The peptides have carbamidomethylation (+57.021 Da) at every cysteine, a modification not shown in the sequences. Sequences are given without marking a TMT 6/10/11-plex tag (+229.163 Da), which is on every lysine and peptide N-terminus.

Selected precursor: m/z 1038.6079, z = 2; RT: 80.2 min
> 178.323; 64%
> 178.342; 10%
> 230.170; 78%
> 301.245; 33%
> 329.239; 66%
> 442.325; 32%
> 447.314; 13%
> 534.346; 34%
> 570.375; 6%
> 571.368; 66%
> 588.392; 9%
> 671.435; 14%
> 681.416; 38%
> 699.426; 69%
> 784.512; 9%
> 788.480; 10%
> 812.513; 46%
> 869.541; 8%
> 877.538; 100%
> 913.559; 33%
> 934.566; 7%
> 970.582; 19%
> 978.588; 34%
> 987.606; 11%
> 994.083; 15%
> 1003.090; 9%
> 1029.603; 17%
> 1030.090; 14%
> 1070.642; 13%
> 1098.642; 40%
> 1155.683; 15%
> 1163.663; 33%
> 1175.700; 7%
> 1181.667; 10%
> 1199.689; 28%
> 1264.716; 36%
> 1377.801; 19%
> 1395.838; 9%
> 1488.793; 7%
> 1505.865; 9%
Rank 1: VLEQLTGQTPVFSKA
Confidence in the match: 99%
Modified residues: only the fixed ones
Elemental formula: C89[13C]8H160N20[15N]2O27
Monoisotopic mass: 2075.2032 Da
Error: -1.0 ppm
From protein: Large ribosomal subunit protein uL5 (RPL11, P62913)
Location: 39-53
Neutral mass: 2075.201 Da
Order taken from the database: P10-V11
Peaks accounted for: 877.538 (y6); 230.170 (cleaved tag); 699.426 (b4); 329.239 (b1); 571.368 (b3); 812.513 (b5); 1098.642 (b8); 681.416 (y4); 1264.716 (y10); 978.588 (y7); 534.346 (y3); 301.245 (a1); 913.559 (b6); 1163.663 (y9); 442.325 (b2); 1199.689 (b9); 970.582 (b7); 1377.801 (y11); 1029.603 (precursor-H2O++); 994.083 (b14++); 671.435 (a4); 447.314 (y2); 1070.642 (a8); 784.512 (a5); 1505.865 (y12)

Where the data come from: In terms of species, the sample is from Homo sapiens. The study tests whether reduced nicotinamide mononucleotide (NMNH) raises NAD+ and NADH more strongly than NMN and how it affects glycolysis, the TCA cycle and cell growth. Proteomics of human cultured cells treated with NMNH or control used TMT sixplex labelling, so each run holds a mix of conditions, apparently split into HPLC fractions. Conditions of this sample: material: cultured cells. Proteolysis: trypsin. Acquisition: HCD on Orbitrap Fusion Lumos.